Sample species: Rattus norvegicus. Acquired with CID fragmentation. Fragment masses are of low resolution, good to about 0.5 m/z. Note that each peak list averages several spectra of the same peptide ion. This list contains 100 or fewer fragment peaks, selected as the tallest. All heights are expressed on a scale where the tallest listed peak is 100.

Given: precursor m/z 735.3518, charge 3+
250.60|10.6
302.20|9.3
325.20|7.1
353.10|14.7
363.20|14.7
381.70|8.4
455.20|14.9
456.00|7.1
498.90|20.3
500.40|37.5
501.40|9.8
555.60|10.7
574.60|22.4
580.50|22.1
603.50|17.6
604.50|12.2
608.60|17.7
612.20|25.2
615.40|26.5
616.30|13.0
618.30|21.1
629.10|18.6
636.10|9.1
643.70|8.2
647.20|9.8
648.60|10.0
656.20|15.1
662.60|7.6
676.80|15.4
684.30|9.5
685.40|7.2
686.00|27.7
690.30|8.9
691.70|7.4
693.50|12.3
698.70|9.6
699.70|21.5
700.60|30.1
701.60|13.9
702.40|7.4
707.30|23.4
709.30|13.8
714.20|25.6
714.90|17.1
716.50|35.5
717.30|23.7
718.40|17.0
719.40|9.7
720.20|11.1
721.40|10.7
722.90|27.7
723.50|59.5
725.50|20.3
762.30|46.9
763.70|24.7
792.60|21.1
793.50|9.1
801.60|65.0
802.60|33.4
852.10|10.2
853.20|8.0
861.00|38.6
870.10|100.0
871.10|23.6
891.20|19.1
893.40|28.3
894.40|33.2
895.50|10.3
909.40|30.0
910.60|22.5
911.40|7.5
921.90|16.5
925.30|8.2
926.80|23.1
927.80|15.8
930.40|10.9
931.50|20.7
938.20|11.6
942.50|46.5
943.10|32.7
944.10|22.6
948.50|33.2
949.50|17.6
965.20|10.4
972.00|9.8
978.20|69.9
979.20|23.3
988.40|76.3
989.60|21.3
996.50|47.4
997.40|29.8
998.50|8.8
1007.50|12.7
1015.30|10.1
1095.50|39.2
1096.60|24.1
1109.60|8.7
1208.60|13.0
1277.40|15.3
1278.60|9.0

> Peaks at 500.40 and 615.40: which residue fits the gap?
A gap of 115.00 fits aspartate (D), residue mass 115.03.

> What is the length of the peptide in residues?
A total of 18 residues.

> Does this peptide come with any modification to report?
Yes. On the peptide: cyclisation to pyroglutamate on Q1.

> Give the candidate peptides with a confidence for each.
Q[-17.0265]QILHSEEFLSFFDHSTR
Match probability: 0.99

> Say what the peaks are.
- 302.20: b5++
- 325.20: a3
- 353.10: b3
- 363.20: y3
- 500.40: y4
- 501.40: y4 isotope
- 555.60: y9++
- 603.50: b5
- 615.40: y5
- 616.30: y5 isotope
- 629.10: y10++
- 648.60: b11++
- 662.60: a6
- 690.30: b6
- 693.50: y11++
- 762.30: y6
- 801.60: y13++
- 870.10: y14++
- 909.40: y7
- 926.80: y15++
- 930.40: b8-H2O
- 931.50: b8-NH3
- 948.50: b8
- 949.50: b8 isotope
- 965.20: b16++
- 996.50: y8
- 997.40: y8 isotope
- 1095.50: b9
- 1096.60: b9 isotope
- 1109.60: y9
- 1208.60: b10

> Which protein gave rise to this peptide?
Cytoplasmic dynein 1 intermediate chain 2 (Dync1i2, Q62871), residues 214 to 231.

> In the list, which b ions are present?
b3, b5, b6, b8, b9, b10, b11 and b16.